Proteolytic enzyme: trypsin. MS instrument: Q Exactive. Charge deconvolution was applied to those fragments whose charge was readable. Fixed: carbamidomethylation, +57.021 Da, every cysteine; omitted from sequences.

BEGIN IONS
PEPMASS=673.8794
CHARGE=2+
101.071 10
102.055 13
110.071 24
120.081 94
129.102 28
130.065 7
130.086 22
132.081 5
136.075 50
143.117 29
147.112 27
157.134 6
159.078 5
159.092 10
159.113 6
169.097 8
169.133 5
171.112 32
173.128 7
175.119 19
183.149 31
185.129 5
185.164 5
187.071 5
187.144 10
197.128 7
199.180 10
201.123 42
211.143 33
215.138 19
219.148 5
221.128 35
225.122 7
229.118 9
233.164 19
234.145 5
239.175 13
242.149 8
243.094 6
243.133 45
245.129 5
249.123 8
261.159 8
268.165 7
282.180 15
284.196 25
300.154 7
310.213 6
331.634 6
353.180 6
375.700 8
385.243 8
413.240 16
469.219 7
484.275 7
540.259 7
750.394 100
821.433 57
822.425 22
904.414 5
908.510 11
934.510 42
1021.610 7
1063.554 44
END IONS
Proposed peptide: GLIEIAPLAYMR
Match confidence: very strong, 99%
Other contenders: none
Modified residues: none | Calculated mass: 1345.7428 Da | Mass error: +1.1 ppm | Matched intensity: 41% | Bond coverage: 8 of 11 | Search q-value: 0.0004 | Neutral mass: 1345.744 Da
Peak assignments:
* 750.394 = y6
* 821.433 = y7
* 136.075 = Y immonium
* 1063.554 = y9
* 934.510 = y8
* 171.112 = b2
* 143.117 = a2
* 284.196 = b3
* 175.119 = y1
* 413.240 = b4
* 282.180 = internal IAP
* 102.055 = E immonium
* 385.243 = a4
* 375.700 = y6++
* 469.219 = y3
* 540.259 = y4